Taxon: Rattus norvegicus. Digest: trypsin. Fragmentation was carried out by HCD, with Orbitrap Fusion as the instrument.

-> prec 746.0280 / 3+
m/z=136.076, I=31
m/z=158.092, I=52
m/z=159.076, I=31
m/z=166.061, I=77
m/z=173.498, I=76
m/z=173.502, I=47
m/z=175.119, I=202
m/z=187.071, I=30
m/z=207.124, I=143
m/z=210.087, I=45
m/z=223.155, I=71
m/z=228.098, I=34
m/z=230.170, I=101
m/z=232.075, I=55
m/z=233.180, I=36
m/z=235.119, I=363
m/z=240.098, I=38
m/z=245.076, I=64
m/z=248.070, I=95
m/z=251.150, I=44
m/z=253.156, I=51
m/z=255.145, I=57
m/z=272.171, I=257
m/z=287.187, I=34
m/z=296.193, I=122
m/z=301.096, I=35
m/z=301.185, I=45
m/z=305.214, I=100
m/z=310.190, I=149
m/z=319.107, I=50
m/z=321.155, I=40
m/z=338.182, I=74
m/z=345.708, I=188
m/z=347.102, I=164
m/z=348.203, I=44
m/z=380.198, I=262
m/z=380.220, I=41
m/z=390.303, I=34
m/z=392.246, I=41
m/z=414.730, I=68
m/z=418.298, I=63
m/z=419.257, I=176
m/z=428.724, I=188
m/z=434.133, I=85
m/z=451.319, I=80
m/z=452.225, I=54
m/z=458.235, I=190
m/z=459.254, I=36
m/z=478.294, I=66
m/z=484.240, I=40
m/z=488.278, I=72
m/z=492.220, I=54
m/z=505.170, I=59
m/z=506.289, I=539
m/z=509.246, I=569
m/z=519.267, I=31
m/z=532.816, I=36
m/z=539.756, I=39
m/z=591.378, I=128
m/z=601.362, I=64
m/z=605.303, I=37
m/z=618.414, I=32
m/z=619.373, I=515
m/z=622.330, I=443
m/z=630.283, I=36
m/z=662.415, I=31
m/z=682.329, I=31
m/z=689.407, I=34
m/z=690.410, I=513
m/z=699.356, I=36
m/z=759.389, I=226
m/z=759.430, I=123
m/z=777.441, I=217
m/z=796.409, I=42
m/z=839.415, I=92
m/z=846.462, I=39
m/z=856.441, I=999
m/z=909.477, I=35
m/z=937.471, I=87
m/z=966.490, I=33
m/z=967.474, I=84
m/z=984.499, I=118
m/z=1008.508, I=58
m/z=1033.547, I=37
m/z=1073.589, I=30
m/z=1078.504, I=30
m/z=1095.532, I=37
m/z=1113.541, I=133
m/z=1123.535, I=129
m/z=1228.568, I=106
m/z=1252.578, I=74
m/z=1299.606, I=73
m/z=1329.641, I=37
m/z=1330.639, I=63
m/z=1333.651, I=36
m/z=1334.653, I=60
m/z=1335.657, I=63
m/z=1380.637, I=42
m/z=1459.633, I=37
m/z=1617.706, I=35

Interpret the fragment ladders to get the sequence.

The 3+ precursor ion, m/z 746.0280, has neutral mass 2235.062 Da.

y-ion ladder, read starting at the C-terminus, from H2O plus a proton (19.018):
y1 175.119: +156.101 = R
y2 338.182: +163.063 = Y
y3 452.225: +114.043 = N
y4 509.246: +57.021 = G
y5 622.330: +113.084 = L/I
y6 759.389: +137.059 = H
y7 856.441: +97.052 = P
y8 984.499: +128.058 = Q
y9 1113.541: +129.042 = E
y10 1228.568: +115.027 = D
y11 1299.606: +71.038 = A
y12 1459.633: +160.027 = C(+57.02)
y14 1617.706: +158.073 = perhaps A + S, or G + T (order unknown)
What is left from the last y ion to MH+: 618.36 = perhaps Q + W, after taking off the terminal +304.21 (order unknown)

We read the b series from the N-terminus, starting from a proton (1.007):
b1 419.257: +418.250 = N with the terminal +304.21
b2 506.289: +87.032 = S
b3 619.373: +113.084 = L/I
b4 690.410: +71.037 = A
b5 777.441: +87.031 = S
b6 937.471: +160.030 = C(+57.02)
b7 1008.508: +71.037 = A
b8 1123.535: +115.027 = D
b9 1252.578: +129.043 = E
b10 1380.637: +128.059 = Q

The spectrum is assigned to (tmtpro)-NSIASC(cam)ADEQPHIGNYR, calculated mass 2235.066 Da. Caveat: nothing in these steps tells L from I.

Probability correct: 99%
Ions assigned:
136.076,immonium Y
158.092,y1-NH3
159.076,int AS
175.119,y1
187.071,int AD
207.124,int PH-CO
223.155,int HI-CO
232.075,int C(cam)A
235.119,int PH
245.076,int DE
248.070,int SC(cam)
251.150,int HI
301.096,int ASC(cam)-H2O
305.214,cleaved tag
319.107,int ASC(cam)
321.155,y2-NH3
338.182,y2
347.102,int C(cam)AD
348.203,int PHI
380.198,y6++
419.257,b1
428.724,y7++
434.133,int SC(cam)AD
452.225,y3
478.294,a2
484.240,y8-NH3++
488.278,b2-H2O
492.220,y4-NH3
506.289,b2
509.246,y4
519.267,int PHIGN
591.378,a3
601.362,b3-H2O
605.303,y5-NH3
619.373,b3
622.330,y5
662.415,a4
682.329,int PHIGNY
690.410,b4
759.389,y6
759.430,b5-H2O
777.441,b5
839.415,y7-NH3
856.441,y7
909.477,a6
937.471,b6
967.474,y8-NH3
984.499,y8
1008.508,b7
1095.532,y9-H2O
1113.541,y9
1123.535,b8
1228.568,y10
1252.578,b9
1299.606,y11
1380.637,b10
1459.633,y12
1617.706,y14
Another precursor seems to contribute: (tmtpro)-SLLNEGDGEPR, 2+, precursor 745.89. Ions: y2 272.171, y4 458.235, b3 618.414, y6 630.283, b7 1033.547